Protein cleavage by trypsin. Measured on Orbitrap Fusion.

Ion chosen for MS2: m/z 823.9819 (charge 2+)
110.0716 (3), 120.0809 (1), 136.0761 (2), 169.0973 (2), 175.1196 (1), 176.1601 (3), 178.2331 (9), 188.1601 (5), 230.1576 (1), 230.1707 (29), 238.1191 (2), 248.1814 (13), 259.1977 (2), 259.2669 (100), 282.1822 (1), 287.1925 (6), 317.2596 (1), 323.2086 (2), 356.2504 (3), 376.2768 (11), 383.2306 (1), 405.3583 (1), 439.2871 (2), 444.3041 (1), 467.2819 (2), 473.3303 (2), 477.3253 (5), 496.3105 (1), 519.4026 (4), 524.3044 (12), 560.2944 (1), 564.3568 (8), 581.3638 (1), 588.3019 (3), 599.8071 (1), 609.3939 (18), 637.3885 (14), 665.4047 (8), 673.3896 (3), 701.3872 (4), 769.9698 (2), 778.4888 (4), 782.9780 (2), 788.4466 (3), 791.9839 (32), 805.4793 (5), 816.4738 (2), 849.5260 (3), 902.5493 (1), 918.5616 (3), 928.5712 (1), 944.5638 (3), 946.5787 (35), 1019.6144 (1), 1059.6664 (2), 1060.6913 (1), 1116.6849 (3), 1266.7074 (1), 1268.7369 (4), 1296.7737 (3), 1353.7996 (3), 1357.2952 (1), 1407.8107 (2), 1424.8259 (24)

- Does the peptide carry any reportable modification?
  Affirmative: a TMT 6/10/11-plex tag on the N-terminus, oxidation on M3 and a TMT 6/10/11-plex tag on K12.

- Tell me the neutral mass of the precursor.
  Neutral mass = 2 × (m/z − 1.00728) = 1645.949 Da.

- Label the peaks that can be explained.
  y1 376.2768, y2 477.3253, y3 564.3568, y4 665.4047, y5 778.4888, y6 849.5260, y7 946.5787, y8 1059.6664, y9 1116.6849, b1 287.1925, b4 588.3019, b5 701.3872, y7-H2O 928.5712, y11-CH4SO 1296.7737, b3-CH4SO 467.2819, b4-CH4SO 524.3044, b5-CH4SO 637.3885, b7-CH4SO 805.4793, b8-CH4SO 918.5616, b9-CH4SO 1019.6144, a1 259.1977, a2 356.2504, a5 673.3896, precursor-CH4SO++ 791.9839, internal LPA 282.1822, internal PALT 383.2306, intact tag 230.1707

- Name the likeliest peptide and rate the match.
  [TMT6plex]-GPM[Oxidation]GLPALTSTK[TMT6plex]
Confidence: very strong, 99%

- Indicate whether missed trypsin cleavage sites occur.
  Zero.

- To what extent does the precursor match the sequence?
  Using the theoretical m/z of 823.9812, one obtains an error of +0.8 ppm.

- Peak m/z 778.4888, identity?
  The annotation at m/z 778.4888 is y5, which stands for the last 5 residues (LTSTK), charge 1+.

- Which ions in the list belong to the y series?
  y1, y2, y3, y4, y5, y6, y7, y8 and y9.